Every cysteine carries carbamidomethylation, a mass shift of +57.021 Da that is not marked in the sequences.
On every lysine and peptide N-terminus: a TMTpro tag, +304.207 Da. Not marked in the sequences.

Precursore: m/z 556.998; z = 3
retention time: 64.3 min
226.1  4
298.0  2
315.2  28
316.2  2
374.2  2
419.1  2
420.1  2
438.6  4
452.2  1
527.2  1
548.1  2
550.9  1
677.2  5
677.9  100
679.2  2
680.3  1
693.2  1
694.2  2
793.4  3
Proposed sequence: FEVIEKPQA (0.99)
Modified residues: only the fixed ones; Calculated mass: 1667.9744 Da; Share of listed intensity explained: 82%; Bond coverage: 2 of 8; Species: Homo sapiens; Observed mass: 1667.972 Da; Residues the ladder does not order: F1-I4, E5-K6, P7-A9
What each peak is: b6++ (677.9); y3+ (315.2); y5++ (438.6); b4+ (793.4)

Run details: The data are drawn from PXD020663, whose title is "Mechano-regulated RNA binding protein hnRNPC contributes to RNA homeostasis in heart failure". The analysed material came from Homo sapiens. Proteins were proteolysed with trypsin. Fragment spectra were generated by CID and measured on Orbitrap Fusion Lumos. Fragments were measured at unit resolution, so match them within 0.5 m/z.